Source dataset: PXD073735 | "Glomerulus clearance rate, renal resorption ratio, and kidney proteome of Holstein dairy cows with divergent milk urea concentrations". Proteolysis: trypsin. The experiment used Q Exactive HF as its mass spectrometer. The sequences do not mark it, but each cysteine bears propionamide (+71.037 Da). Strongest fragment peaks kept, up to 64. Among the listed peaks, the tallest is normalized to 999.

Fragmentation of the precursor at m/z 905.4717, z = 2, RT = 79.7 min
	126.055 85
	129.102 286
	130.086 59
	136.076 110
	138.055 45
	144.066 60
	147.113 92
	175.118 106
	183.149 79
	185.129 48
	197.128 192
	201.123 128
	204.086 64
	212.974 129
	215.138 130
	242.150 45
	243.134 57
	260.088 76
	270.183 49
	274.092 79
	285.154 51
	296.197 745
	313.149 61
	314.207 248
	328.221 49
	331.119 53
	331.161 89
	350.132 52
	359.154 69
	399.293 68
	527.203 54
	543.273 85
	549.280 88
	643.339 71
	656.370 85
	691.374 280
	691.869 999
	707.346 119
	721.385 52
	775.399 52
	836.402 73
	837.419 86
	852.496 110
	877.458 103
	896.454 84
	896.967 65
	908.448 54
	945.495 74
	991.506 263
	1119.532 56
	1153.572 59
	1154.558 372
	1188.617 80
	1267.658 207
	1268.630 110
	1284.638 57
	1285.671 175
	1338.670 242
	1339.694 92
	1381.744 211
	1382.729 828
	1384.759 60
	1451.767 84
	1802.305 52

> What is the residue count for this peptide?
17 residues in total.

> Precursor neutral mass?
Computed: 1808.929 Da. Method: (m/z − 1.00728) × 2.

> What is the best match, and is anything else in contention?
SDGVLALYNGLSASLCR
Chance of being right: 90%

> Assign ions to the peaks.
y1+ 175.118, y4+ 549.280, y6+ 707.346, y8+ 877.458, y9+ 991.506, y10+ 1154.558, y11+ 1267.658, y12+ 1338.670, y13+ 1451.767, b3+ 260.088, b4+ 359.154, b6+ 543.273, b7+ 656.370, a4+ 331.161, p-H2O++ 896.454, GVL internal 270.183, NGL internal 285.154, Imm-Y 136.076

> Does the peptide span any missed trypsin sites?
Missed sites: 0.

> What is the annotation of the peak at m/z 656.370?
You are looking at b7+ at m/z 656.370, which corresponds to the first 7 residues (SDGVLAL), charge 1+.

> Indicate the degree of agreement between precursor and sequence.
Theoretical m/z 905.4618; mass error +10.9 ppm.